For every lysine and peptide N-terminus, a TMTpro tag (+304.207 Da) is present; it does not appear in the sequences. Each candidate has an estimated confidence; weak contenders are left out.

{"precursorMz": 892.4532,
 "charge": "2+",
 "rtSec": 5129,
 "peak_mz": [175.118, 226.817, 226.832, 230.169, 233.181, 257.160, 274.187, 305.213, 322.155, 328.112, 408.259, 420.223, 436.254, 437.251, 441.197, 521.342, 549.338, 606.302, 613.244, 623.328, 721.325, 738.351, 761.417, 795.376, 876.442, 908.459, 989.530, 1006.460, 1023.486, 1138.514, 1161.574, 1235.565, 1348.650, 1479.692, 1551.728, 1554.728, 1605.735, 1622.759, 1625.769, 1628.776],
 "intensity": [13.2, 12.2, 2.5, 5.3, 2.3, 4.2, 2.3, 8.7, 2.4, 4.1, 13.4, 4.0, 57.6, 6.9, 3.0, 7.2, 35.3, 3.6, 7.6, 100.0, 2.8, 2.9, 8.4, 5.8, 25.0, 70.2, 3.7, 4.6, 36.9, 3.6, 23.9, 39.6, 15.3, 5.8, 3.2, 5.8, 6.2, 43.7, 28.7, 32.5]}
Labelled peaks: 175.118: y1+ +R, 274.187: y2+ +V, 437.251: y3+ +Y, 623.328: y4+ +W, 738.351: y5+ +D, 795.376: y6+ +G, 908.459: y7+ +I, 1023.486: y8+ +D, 1138.514: y9+ +D, 1235.565: y10+ +P, 1348.650: y11+ +L, 436.254: b1+ +M, 549.338: b2+ +L, 761.417: b4+ +PD, 876.442: b5+ +D, 989.530: b6+ +I, 1161.574: b8+ +GD, 257.160: y2-NH3+, 420.223: y3-NH3+, 606.302: y4-NH3+, 721.325: y5-NH3+, 1006.460: y8-NH3+, 408.259: a1+, 521.342: a2+, 328.112: int(PDD), 441.197: int(LPDD), 613.244: int(PDDIGD), 305.213: intact tag
First choice: MLPDDIGDWYVR
Estimated probability: 0.99
Modifications: only the fixed ones
Calculated mass: 1782.8935 Da
Precursor mass error: -1.0 ppm
Share of listed intensity explained: 77%
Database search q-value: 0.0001
Residues the ladder does not order: none

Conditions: The enzyme used for digestion was trypsin. Spectra from Orbitrap Fusion Lumos.